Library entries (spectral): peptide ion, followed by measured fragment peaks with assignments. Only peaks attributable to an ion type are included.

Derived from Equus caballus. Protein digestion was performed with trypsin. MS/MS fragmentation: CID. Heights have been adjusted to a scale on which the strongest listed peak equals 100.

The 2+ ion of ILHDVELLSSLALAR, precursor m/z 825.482
86.096  23 (L/I immonium)
199.180  37 (a2)
364.234  38 (b3)
430.272  14 (y4)
707.370  17 (b6)
712.402  100 (y13++)
717.423  34 (y7)
768.943  54 (y14++)
816.974  32 (parent-NH3++)
1072.636  22 (y10)
1171.697  15 (y11)
Assignment confidence: 99%